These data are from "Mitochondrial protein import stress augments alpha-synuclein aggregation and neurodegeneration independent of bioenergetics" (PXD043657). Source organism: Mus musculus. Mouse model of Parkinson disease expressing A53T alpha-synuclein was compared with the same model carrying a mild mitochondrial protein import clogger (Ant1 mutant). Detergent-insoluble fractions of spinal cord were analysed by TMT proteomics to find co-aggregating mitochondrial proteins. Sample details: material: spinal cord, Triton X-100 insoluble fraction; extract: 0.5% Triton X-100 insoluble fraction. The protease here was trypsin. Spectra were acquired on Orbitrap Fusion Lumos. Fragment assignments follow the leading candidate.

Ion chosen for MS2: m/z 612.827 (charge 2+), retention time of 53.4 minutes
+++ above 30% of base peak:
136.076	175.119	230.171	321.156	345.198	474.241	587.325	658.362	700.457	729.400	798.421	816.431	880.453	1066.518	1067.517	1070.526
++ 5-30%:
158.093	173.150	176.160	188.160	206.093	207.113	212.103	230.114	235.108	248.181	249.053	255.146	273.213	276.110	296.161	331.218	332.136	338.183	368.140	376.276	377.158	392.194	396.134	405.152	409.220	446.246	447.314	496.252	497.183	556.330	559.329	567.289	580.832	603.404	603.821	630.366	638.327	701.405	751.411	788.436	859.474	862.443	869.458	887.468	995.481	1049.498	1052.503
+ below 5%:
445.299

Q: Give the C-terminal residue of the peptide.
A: R, arginine.

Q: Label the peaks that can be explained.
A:
y1: 175.12
imm. Y: 136.08
b4: 658.36
y8: 880.45
cleaved tag: 230.17
b5: 729.40
b6: 816.43
b3: 587.33
b2: 474.24
b1: 345.20
b6-18: 798.42
y2-17: 321.16
y7: 751.41
y1-17: 158.09
a2: 446.25
y6: 638.33
b7: 887.47
b7-18: 869.46
int AY-28: 207.11
int AAS-18: 212.10
y3-17: 392.19
a3: 559.33
y5: 567.29
a6: 788.44
y8-18: 862.44
a5: 701.41
p-18(2+): 603.82
a4: 630.37
y4: 496.25
y3: 409.22
a7: 859.47
y2: 338.18
int AY: 235.11
int AAS: 230.11

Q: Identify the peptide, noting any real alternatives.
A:
#1 (tmt)-DELAASAYR, almost certain, 99%